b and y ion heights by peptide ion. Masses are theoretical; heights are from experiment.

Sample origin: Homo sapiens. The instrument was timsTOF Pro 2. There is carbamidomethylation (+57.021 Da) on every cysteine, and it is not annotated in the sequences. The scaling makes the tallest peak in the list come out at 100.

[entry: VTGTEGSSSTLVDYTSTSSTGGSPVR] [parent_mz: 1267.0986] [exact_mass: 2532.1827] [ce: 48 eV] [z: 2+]
mz,Abundance (%),ion
371.240,15,y3
545.257,67,b6
572.315,94,y6
632.289,57,b7
847.427,87,y9
907.400,78,b10
948.474,50,y10
1020.484,83,b11
1035.506,81,y11
1119.553,100,b12
1136.554,49,y12
1234.580,80,b13
1299.618,62,y13
1414.645,25,y14
//

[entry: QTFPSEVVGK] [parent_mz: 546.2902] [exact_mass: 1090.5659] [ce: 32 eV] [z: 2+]
mz,Abundance (%),ion
204.134,60,y2
230.114,73,b2
303.203,64,y3
377.182,37,b3
402.271,45,y4
531.314,47,y5
561.267,58,b5
618.346,100,y6
690.309,42,b6
715.398,73,y7
862.467,57,y8
945.468,35,b9
//

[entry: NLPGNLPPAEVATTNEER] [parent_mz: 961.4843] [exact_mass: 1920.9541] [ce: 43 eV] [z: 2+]
mz,Abundance (%),ion
496.251,59,b5
609.336,94,b6
749.342,77,y6
820.380,65,y7
1102.589,100,b11
1313.633,90,y12
1540.760,15,y14
//

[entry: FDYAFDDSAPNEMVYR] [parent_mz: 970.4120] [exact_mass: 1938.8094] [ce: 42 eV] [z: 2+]
mz,Abundance (%),ion
338.182,54,y2
426.166,100,b3
437.251,64,y3
497.203,31,b4
568.291,63,y4
644.271,36,b5
697.334,42,y5
759.298,40,b6
811.377,37,y6
908.429,44,y7
961.357,34,b8
979.467,37,y8
1032.395,33,b9
1066.499,29,y9
1181.526,34,y10
1296.552,32,y11
1443.621,30,y12
1514.658,29,y13
//

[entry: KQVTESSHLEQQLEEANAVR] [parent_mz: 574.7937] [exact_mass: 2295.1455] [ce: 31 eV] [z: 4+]
mz,Abundance (%),ion
330.177,40,y6²⁺
345.224,31,y3
356.229,38,b3
449.225,31,b8²⁺
457.277,31,b4
459.267,54,y4
505.767,61,b9²⁺
530.305,35,y5
570.288,34,b10²⁺
579.299,42,y10²⁺
586.320,19,b5
634.318,43,b11²⁺
659.347,53,y6
673.352,19,b6
698.347,100,b12²⁺
754.889,54,b13²⁺
760.384,33,b7
788.390,28,y7
819.410,39,b14²⁺
897.442,13,b8
901.474,27,y8
1139.569,3,b10
//

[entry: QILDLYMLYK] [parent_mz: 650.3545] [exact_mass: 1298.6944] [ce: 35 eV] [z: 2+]
mz,Abundance (%),ion
310.176,96,y2
423.260,80,y3
554.301,46,y4
717.364,81,y5
746.408,41,b6
830.448,100,y6
945.475,74,y7
1058.559,43,y8
1171.643,68,y9
//

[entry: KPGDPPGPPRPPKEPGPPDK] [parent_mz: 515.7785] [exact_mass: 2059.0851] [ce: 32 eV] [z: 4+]
mz,Abundance (%),ion
283.176,48,b3
305.663,63,y6²⁺
359.193,75,y3
370.185,46,y7²⁺
398.203,100,b4
434.232,45,y8²⁺
456.245,88,y4
495.256,49,b5
513.267,55,y5
592.309,11,b6
610.320,87,y6
649.330,53,b7
657.862,53,y12²⁺
661.372,97,b13²⁺
706.388,57,y13²⁺
725.894,53,b14²⁺
734.899,77,y14²⁺
739.362,31,y7
746.383,50,b8
774.420,44,b15²⁺
783.425,50,y15²⁺
802.931,81,b16²⁺
831.952,38,y16²⁺
851.457,35,b17²⁺
964.510,47,y9
1061.563,45,y10
1193.643,26,b12
//

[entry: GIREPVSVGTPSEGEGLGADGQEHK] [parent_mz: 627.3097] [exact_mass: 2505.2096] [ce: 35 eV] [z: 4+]
mz,Abundance (%),ion
413.214,58,y3
553.309,55,b5
570.768,100,y11²⁺
598.294,44,y5
739.410,58,b7
755.842,57,y15²⁺
838.478,56,b8
841.380,39,y8
895.500,27,b9
996.547,37,b10
1326.592,57,y13
//

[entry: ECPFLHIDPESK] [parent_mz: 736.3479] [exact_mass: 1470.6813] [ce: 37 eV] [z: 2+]
mz,Abundance (%),ion
234.145,69,y2
290.081,61,b2
363.187,79,y3
460.240,100,y4
534.202,62,b4
575.267,49,y5
647.286,87,b5
688.351,33,y6
784.345,37,b6
825.410,54,y7
897.429,39,b7
938.494,93,y8
1012.456,34,b8
1085.563,21,y9
1182.615,22,y10
//

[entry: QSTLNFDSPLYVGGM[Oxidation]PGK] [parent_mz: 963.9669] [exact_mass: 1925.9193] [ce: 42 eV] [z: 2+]
mz,Abundance (%),ion
317.146,35,b3
562.265,75,y6
661.334,100,y7
691.341,77,b6
824.397,63,y8
1034.534,48,y10
//